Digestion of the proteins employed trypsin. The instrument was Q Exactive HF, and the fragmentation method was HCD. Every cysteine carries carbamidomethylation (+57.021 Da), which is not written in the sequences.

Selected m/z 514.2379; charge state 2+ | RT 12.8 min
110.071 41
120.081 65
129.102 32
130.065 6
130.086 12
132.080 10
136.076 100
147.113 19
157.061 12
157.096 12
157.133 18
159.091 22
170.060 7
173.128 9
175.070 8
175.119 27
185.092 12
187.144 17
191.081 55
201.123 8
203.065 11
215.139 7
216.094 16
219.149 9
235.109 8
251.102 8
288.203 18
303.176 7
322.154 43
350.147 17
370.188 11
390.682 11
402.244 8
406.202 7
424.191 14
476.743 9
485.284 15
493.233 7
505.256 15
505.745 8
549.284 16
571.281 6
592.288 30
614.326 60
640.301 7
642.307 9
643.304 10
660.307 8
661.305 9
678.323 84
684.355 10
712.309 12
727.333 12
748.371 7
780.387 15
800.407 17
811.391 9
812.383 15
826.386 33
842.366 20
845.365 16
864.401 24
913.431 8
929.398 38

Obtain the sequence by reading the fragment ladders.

For precursor m/z 514.2379 and charge 2+: neutral mass 1026.461 Da.

Reading the y ions from the C-terminus, with water plus a proton (19.018) as the start:
y1 175.119: +156.101 = R
y2 303.176: +128.057 = Q
y3 402.244: +99.068 = V
y4 549.284: +147.040 = M(+15.99)
y5 678.323: +129.039 = E
y6 864.401: +186.078 = W
Going from the last y ion to the whole peptide (MH+): 163.07 = Y

The peptide comes out as YWEM[Oxidation]VQR, calculated mass 1026.459 Da.

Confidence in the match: 0.99
Identified fragments: imm(Y) 136.076, imm(W) 159.091, y1 175.119, y2 303.176, a2 322.154, b2 350.147, y3 402.244, y6-NH3++ 424.191, y4-CH4SO 485.284, y4 549.284, y5-CH4SO 614.326, y5-H2O 660.307, y5-NH3 661.305, y5 678.323, y6-CH4SO 800.407, y6 864.401